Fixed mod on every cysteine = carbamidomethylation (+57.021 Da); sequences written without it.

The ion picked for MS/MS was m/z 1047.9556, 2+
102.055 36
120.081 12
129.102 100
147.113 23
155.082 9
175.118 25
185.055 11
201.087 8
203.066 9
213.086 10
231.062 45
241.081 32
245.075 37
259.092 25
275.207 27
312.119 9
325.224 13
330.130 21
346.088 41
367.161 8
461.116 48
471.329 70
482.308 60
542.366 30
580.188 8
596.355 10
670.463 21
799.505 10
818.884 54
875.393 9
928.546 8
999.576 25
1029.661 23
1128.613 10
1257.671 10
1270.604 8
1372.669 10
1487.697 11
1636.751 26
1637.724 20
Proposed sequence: DDDDFDDEEAEEKAPVKK (99%)
Matched intensity: 70% | Backbone bonds with an ion: 14 of 17 | Residues whose order the peaks leave open: P15-V16
Fragment assignments:
ion	m/z
y1-H2O	129.102
y4	471.329
b4	461.116
b2	231.062
b3	346.088
internal-DE	245.075
imm(E)	102.055
internal-EE-H2O	241.081
y5	542.366
y2	275.207
y9	999.576
internal-EE	259.092
y1	147.113
y6	670.463
internal-EEA	330.130
internal-PVK	325.224
imm(F)	120.081
y13	1487.697
y11	1257.671
y7	799.505
y10	1128.613
a2	203.066
internal-EEA-H2O	312.119
y8	928.546
internal-EA	201.087

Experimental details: Species of origin: Homo sapiens. The data were collected using HCD fragmentation.